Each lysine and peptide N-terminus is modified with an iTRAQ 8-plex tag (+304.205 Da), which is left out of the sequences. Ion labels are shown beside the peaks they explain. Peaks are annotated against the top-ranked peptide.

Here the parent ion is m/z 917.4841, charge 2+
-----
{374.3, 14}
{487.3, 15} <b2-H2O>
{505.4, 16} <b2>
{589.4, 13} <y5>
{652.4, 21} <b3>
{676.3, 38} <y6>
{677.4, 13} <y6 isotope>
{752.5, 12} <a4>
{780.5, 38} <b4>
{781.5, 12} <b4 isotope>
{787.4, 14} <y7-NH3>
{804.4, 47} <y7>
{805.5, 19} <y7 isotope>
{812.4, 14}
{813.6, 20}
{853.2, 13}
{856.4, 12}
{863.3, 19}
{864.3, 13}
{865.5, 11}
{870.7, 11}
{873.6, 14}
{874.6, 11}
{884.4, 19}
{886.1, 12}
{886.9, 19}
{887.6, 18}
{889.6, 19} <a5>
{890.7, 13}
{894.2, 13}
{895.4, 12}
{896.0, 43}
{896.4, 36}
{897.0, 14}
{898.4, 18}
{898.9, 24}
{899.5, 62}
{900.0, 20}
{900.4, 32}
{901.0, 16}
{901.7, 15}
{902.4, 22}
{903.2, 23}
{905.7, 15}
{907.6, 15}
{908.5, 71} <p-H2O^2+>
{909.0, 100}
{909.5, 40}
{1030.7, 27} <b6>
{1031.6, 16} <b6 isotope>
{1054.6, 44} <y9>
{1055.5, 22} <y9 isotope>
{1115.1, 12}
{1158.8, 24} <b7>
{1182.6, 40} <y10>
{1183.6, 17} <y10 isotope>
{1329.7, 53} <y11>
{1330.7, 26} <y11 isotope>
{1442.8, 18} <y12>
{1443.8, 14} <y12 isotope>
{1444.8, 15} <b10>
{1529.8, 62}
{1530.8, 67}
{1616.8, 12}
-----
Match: SIFQHIQSAQSQR
Est. probability: 0.99
Chemical formula: C72[13C]7H128N25[15N]O24; Calculated mass: 1832.9800 Da; Mass error: -14.4 ppm; Intensity explained: 42%; Cleavages seen: 8 of 12; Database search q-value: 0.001; Precursor neutral mass: 1832.954 Da

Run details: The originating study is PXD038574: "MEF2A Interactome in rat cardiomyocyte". Biological source: Rattus norvegicus. Affinity purification of Flag-tagged MEF2A from primary neonatal rat cardiomyocytes was used to define the MEF2A interactome. Recorded for this sample: strain: Sprague Dawley; material: primary neonatal cardiomyocytes; treatment: anti-Flag immunoprecipitation; medium: DMEM/F12 with 10% fetal bovine serum; mixed conditions: 3 Flag-MEF2A transfected and 3 non-transfected control IPs. Protein digestion was performed with trypsin. Tandem mass spectra were obtained on Orbitrap Fusion by means of CID fragmentation. MS2 resolution: low (0.5 m/z tolerance).